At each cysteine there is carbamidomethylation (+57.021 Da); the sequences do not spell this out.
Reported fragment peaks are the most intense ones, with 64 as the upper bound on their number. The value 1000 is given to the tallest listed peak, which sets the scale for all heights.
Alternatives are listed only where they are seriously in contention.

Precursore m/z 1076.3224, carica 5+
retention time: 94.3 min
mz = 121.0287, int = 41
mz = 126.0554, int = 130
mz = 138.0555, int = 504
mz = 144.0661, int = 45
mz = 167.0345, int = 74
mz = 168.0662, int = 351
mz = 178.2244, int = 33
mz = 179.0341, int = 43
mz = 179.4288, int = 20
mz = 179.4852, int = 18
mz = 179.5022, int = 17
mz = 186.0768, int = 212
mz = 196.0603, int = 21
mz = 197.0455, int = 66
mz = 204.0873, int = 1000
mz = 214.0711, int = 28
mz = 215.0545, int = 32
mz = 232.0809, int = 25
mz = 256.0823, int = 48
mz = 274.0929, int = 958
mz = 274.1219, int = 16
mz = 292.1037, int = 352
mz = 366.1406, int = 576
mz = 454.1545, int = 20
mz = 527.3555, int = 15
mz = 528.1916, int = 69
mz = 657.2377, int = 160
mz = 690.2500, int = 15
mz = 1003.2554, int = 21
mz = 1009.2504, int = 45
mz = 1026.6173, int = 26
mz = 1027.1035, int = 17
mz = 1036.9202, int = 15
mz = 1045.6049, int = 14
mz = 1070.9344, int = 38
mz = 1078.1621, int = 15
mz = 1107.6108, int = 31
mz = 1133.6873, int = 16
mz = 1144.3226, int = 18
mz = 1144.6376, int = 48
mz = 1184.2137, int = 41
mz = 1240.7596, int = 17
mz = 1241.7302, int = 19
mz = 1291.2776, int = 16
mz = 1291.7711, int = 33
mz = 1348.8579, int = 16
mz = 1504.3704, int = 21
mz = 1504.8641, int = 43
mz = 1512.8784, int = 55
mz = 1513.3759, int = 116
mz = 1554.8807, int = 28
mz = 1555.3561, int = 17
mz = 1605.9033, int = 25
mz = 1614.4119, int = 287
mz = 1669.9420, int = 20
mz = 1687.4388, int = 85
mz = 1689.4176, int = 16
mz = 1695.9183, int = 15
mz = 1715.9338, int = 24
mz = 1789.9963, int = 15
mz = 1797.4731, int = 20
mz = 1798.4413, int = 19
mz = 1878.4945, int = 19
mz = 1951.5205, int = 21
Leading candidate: VTN(+2350.83)ETLTLTFTVLQDIPVRDLKPAIVK picked at isotope +2
Confidence in the match: probable, 90%
Next best: -
Mods: an N-glycan of composition HexNAc4Hex5Fuc1NeuAc2 on N3
Formula: C228H380N40O106
Calculated mass: 5374.5574 Da
Explained intensity: 81%
Bond coverage: 7 of 26
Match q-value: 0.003
Protein: Alpha-2-macroglobulin (A2M, Q7SIH1)
Protein positions: 1458-1484
Observed mass: 5376.576 Da (M+2 peak)
Stretches of unproven order: V1-E4, L8-T9, F10-D15, I16-K22, P23-K27
What each peak is:
527.3555,y5
1348.8579,y12
1026.6173,y18²⁺
1133.6873,y20²⁺
1184.2137,y21²⁺
1240.7596,y22²⁺
1291.2776,y23²⁺
138.0555,oxonium HexNAc fragment
144.0661,oxonium HexNAc fragment
168.0662,oxonium HexNAc-2H2O
186.0768,oxonium HexNAc-H2O
204.0873,oxonium HexNAc
274.0929,oxonium NeuAc-H2O
292.1037,oxonium NeuAc
366.1406,oxonium HexHexNAc
528.1916,oxonium Hex2HexNAc
657.2377,oxonium HexHexNAcNeuAc
1144.3226,Y2³⁺
1512.8784,Y0²⁺
1614.4119,Y1²⁺
1687.4388,Y1+Fuc²⁺
1715.9338,Y2²⁺
1291.7711,y23²⁺ isotope
1513.3759,Y0²⁺ isotope

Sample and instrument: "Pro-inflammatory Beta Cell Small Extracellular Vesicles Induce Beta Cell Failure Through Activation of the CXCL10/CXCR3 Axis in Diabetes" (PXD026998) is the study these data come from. The sample material stems from Mus musculus. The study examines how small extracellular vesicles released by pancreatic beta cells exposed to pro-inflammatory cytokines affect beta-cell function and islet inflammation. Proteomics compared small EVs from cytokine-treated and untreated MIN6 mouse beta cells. Sample conditions: strain: MIN6; material: small extracellular vesicles from beta cells; treatment: pro-inflammatory cytokines. Digested with trypsin. Run on Orbitrap Fusion Lumos, fragmented with HCD.